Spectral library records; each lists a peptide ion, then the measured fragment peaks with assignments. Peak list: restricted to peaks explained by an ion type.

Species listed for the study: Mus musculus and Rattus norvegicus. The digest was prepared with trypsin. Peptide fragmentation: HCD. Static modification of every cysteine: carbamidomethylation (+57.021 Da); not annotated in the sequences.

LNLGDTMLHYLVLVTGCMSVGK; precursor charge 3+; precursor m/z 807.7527
110.071 13 Imm-H
129.102 8 y1-H2O
136.076 14 Imm-Y
147.112 9 y1
183.112 25 int VT-H2O
185.164 13 int LV-CO
200.139 24 a2
201.123 5 int VT
204.134 25 y2
211.107 22 b2-NH3
213.159 7 int LV
228.134 100 b2
301.130 7 int HY
303.203 11 y3
341.218 9 b3
390.232 20 y4
414.216 6 int LHY
521.274 9 y5
579.783 10 b10(2+)
681.311 9 y6
738.324 36 y7
839.371 70 y8
938.438 38 y9
954.999 5 y17(2+)
1041.012 10 y19(2+)
1051.527 30 y10
1097.563 7 y20(2+)
1141.539 6 b10-NH3
1150.581 16 y11
1158.562 9 b10
1254.616 6 b11-NH3
1263.674 16 y12
1264.660 7 y12+i
1271.634 10 b11
1370.709 11 b12
1426.741 11 y13
1483.804 6 b13
1563.775 8 y14
Estimated probability: 99%

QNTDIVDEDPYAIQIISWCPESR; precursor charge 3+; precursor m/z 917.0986
101.071 17 a1
136.076 26 Imm-Y
159.091 19 Imm-W
175.121 15 y1
185.128 9 int AI
214.155 11 int IQ-CO
233.128 15 int PY-CO
242.150 23 int IQ
261.123 11 int PY
262.150 18 y2
332.160 22 int PYA
442.155 19 b4-NH3
459.178 12 b4
471.218 19 y4-NH3
488.246 48 y4
554.257 10 b5-H2O
555.237 27 b5-NH3
572.265 17 b5
573.296 10 int PYAIQ
648.275 64 y5
654.305 16 b6-NH3
671.328 18 b6
834.354 53 y6
921.385 99 y7
1012.419 13 b9-H2O
1030.430 33 b9
1034.469 100 y8
1147.557 43 y9
1275.611 34 y10
Estimated probability: 99%